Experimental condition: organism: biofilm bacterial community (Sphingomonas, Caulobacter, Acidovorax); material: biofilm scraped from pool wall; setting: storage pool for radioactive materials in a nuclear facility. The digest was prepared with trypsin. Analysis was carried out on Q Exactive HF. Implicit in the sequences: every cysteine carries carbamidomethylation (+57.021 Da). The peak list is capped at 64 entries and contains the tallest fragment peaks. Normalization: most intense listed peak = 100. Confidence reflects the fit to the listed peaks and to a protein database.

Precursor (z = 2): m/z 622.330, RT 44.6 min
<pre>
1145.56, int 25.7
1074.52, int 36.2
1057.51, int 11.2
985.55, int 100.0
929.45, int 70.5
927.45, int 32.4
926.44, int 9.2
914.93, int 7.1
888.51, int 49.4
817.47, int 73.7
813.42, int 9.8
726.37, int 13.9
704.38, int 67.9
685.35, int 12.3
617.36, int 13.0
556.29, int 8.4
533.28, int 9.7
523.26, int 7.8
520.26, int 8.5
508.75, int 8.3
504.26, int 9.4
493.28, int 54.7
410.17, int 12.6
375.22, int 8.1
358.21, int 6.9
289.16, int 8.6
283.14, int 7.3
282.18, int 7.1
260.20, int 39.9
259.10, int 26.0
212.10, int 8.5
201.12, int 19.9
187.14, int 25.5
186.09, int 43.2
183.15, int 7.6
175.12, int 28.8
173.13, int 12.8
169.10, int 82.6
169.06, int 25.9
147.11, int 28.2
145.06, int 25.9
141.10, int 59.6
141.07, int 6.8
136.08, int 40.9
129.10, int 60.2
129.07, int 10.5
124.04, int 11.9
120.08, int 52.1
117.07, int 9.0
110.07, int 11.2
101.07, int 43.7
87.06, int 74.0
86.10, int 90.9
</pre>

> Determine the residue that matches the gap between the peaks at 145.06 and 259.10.
The interval measures 114.04 and matches asparagine (N), residue mass 114.04.

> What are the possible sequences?
SGNPALSLEDLK
How sure: confident, 99%
Other candidates: nothing close

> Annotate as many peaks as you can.
y9 (985.55), immonium L/I (86.10), internal PA (169.10), immonium N (87.06), y7 (817.47), y6 (704.38), y1-18 (129.10), internal PA-28 (141.10), y9(2+) (493.28), y8 (888.51), y2 (260.20), y1 (147.11), b3 (259.10), b2 (145.06), internal LS (201.12), y5 (617.36), internal LS-28 (173.13), b5-17 (410.17), y4 (504.26), a2 (117.07), internal NP (212.10), y3 (375.22), b6-17 (523.26), internal PAL (282.18)

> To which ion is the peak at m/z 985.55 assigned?
The ion observed at m/z 985.55 is y9. It represents the last 9 residues (PALSLEDLK), charge 1+.

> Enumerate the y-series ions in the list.
y1, y2, y3, y4, y5, y6, y7, y8 and y9.

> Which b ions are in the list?
b2 and b3.